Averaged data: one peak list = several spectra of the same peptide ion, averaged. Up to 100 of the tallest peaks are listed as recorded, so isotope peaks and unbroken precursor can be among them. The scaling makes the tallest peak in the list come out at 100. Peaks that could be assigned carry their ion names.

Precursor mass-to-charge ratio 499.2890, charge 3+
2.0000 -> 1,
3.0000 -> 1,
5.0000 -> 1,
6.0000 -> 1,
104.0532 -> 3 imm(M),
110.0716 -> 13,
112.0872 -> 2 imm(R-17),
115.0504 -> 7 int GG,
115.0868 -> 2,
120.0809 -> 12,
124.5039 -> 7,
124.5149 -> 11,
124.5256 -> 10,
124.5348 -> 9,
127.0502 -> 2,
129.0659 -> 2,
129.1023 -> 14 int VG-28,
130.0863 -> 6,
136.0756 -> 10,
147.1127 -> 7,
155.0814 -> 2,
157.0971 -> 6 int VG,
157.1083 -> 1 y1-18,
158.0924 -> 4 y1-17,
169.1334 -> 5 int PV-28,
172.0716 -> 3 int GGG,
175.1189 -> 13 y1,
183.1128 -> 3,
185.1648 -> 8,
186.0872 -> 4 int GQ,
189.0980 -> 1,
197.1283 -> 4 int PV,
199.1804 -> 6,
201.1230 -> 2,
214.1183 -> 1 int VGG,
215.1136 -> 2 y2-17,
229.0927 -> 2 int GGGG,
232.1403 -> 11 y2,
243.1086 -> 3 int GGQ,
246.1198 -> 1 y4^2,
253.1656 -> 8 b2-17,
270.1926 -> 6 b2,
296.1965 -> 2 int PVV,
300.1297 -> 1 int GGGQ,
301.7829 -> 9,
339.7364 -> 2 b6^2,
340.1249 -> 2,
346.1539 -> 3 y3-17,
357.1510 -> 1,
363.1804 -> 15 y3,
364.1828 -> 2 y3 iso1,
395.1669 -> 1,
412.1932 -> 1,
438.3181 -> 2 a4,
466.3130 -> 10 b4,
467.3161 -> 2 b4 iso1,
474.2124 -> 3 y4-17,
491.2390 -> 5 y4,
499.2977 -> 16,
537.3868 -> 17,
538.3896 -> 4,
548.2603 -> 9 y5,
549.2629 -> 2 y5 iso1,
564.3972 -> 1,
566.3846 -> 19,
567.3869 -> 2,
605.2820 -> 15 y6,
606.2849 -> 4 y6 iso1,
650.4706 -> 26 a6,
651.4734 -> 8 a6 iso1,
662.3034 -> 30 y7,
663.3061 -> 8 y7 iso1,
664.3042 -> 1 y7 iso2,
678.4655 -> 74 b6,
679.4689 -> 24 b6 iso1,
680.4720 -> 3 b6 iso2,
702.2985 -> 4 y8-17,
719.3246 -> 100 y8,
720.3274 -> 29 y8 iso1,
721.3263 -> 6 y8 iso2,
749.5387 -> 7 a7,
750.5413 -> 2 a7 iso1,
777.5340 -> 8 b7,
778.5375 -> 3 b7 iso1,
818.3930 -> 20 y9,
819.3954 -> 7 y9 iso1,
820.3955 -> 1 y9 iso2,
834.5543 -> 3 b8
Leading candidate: LRPVVIVGGGGQMGR
Estimated probability: 0.99
Modifications: none; Molecular formula: C64H114N22O17S; Calculated monoisotopic mass: 1494.8453 Da; Share of listed intensity explained: 74%; Cleavages seen: 11 of 14; Organism: Escherichia coli

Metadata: Species: Escherichia coli. The spectra were recorded with HCD fragmentation.